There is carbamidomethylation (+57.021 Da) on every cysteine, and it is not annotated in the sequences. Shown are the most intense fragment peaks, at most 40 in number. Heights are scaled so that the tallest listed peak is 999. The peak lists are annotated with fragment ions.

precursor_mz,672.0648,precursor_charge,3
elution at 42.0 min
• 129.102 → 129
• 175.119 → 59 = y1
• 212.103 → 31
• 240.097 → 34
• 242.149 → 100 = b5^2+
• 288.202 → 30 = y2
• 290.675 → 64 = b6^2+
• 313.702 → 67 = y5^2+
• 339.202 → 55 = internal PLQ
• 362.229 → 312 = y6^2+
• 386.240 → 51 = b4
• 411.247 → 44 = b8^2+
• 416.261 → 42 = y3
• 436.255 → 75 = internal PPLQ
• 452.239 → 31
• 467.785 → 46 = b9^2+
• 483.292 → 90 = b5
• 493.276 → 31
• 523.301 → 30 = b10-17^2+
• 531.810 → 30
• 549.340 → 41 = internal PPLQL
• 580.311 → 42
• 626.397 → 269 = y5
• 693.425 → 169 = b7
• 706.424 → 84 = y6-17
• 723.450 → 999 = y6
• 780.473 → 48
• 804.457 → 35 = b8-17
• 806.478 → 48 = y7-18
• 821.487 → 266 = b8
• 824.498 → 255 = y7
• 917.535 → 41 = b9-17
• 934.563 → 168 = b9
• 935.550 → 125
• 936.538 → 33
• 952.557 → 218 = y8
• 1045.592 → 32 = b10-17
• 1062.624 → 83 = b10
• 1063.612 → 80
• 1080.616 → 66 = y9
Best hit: KLSGPPLQLQQTPPLQLR - 99%
Formula: C91H156N26O25; Precursor error: -0.5 ppm; Share of listed intensity explained: 86%; Bond coverage: 13 of 17; Measured neutral mass: 2013.173 Da; Order not fixed by the main ion series: K1-G4, P14-L15

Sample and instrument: Sample details: run type: standard. Peptides were fragmented with HCD. Source: synthetic peptides.